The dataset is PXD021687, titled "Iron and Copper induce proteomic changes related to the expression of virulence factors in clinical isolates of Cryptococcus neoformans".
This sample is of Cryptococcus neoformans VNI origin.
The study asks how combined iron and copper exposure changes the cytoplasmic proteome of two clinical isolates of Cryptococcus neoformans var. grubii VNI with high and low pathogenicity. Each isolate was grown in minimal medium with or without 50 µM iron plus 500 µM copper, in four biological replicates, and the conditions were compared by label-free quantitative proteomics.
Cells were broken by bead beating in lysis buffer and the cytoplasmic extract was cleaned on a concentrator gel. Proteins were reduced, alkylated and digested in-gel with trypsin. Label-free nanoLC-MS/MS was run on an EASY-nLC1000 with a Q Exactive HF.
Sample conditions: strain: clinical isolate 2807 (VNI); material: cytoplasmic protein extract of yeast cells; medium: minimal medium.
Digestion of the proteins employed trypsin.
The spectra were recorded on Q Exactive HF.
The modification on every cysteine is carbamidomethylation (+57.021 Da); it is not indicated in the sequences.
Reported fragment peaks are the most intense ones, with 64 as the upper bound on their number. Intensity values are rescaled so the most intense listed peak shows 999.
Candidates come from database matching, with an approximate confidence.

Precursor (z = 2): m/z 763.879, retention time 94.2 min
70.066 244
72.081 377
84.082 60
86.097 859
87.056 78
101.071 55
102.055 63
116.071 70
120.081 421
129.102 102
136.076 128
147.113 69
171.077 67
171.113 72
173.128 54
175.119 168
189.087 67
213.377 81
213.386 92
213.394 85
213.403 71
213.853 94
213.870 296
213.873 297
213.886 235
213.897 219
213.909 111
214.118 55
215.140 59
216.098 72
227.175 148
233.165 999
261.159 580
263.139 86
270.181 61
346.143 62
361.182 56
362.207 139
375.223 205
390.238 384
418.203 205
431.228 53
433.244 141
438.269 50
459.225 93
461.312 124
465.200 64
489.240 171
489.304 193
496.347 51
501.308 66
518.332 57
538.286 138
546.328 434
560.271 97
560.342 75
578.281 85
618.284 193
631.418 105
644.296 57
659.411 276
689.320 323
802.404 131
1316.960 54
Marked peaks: 175.119 -> y1 +R, 361.182 -> y3 +AD, 418.203 -> y4 +G, 489.240 -> y5 +A, 618.284 -> y6 +E, 689.320 -> y7 +A, 802.404 -> y8 +I, 261.159 -> b2 +FI, 362.207 -> b3 +T, 578.281 -> b5 +SE, 431.228 -> b4-18, 560.271 -> b5-18, 233.165 -> a2, 171.077 -> TS-18 internal, 189.087 -> TS internal, 215.140 -> IT internal, 465.200 -> TSEF internal, 86.097 -> imm L/I, 102.055 -> imm E, 120.081 -> imm F
Putative IDs:
* FITSEFIAEAGADR, 99%
Modifications: none
Bonds covered: 10 of 13
Protein match: Saccharopine dehydrogenase [NAD(+), L-lysine-forming] (CNAG_06849, J9VJI8)
Location: 273-286
Organism: Cryptococcus neoformans
Neutral mass: 1525.743 Da